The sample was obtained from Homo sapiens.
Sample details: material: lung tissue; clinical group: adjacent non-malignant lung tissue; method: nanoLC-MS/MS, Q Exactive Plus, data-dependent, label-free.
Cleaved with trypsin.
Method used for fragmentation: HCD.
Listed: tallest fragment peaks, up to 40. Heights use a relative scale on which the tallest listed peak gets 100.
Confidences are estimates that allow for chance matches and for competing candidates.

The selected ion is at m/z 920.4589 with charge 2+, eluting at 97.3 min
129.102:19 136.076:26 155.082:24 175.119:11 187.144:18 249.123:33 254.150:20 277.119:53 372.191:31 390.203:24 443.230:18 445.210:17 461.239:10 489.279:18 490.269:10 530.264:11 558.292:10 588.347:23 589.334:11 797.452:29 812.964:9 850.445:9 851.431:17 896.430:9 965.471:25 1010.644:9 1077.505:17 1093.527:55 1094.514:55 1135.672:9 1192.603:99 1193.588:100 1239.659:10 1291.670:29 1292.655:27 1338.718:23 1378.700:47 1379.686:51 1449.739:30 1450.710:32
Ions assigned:
mz,ion
175.119,y(1)
489.279,y(4)
588.347,y(5)
850.445,y(7)
965.471,y(8)
1094.514,y(9)
1193.588,y(10)
1292.655,y(11)
1379.686,y(12)
1450.710,y(13)
277.119,b(2)
390.203,b(3)
461.239,b(4)
372.191,b(3)-H2O
443.230,b(4)-H2O
530.264,b(5)-H2O
249.123,a(2)
Putative peptide: EFLASVVQ(+0.98)DFDVSLNR
Estimated confidence: probable
Mods: deamidation on Q8; Elemental formula: C82H126N20O28; Calculated monoisotopic mass: 1838.9050 Da; Precursor mass error: -1.0 ppm; Protein match: Collagen alpha-6(VI) chain (COL6A6, A6NMZ7); Precursor neutral mass: 1838.903 Da; Order not shown by the fragments: E1-F2, F10-D11, S13-N15